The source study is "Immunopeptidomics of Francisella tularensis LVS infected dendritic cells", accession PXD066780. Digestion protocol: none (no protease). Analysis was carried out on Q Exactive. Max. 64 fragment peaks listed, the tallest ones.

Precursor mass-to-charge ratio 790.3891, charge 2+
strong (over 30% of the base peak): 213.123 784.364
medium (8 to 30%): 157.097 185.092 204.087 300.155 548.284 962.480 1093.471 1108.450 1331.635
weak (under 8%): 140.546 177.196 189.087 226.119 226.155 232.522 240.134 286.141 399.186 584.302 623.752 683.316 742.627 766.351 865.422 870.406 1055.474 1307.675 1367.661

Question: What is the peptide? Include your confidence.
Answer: SPVDFHTPSSPKSPP - 0.99

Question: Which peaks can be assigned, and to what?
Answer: 157.097: a2, 185.092: b2, 213.123: y2, 226.155: int. PK, 286.141: int. TPS, 300.155: y3, 399.186: b4, 584.302: int. PSSPKS, 683.316: b6, 766.351: b7-H2O, 784.364: b7, 1055.474: b10, 1367.661: b13

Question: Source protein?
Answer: Pro-neuregulin-1, membrane-bound isoform (Nrg1, Q6DR98, Mus musculus), residues 440 to 454.

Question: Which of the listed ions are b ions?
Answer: b2, b4, b6, b7, b10 and b13.